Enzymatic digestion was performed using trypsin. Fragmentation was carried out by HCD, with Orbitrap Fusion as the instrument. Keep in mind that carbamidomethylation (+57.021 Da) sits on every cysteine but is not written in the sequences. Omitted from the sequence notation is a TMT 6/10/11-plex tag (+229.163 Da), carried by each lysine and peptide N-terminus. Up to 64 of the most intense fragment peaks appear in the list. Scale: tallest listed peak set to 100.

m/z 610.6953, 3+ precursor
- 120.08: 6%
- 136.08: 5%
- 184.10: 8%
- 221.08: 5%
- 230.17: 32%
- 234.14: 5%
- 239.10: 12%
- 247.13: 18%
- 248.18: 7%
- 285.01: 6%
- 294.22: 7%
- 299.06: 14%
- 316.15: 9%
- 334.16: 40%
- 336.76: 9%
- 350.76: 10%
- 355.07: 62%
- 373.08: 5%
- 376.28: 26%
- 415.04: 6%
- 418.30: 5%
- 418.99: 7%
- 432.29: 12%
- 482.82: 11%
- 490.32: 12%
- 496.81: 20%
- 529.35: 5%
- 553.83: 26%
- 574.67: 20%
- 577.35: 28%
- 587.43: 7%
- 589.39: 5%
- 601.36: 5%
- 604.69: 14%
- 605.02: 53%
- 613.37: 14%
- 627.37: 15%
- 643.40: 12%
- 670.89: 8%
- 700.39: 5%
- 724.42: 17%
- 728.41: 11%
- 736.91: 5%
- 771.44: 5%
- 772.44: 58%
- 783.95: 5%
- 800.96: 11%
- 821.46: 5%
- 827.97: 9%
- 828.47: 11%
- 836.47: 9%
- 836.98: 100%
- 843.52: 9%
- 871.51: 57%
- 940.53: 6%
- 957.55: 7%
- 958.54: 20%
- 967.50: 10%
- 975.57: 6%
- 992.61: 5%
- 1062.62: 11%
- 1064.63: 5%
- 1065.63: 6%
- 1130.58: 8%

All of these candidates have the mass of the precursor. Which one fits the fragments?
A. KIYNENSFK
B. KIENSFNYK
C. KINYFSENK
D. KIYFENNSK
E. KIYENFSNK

KIYENFSNK, listed as E. Matches (b and y ions) = 9 for A, 5 for B, 7 for C, 9 for D and 15 for E.

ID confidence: secure
Explained peaks: precursor-NH3^3+ at 605.02; whole tag at 230.17; y3 at 577.35; b5^2+ at 553.83; y1 at 376.28; b4^2+ at 496.81; y4 at 724.42; b6^2+ at 627.37; precursor-H2O^3+ at 604.69; y2 at 490.32; b3^2+ at 432.29; y6 at 967.50; b2^2+ at 350.76; y7 at 1130.58; b7^2+ at 670.89; b1^2+ at 294.22; b1 at 587.43; Imm-F at 120.08; b4 at 992.61; Imm-Y at 136.08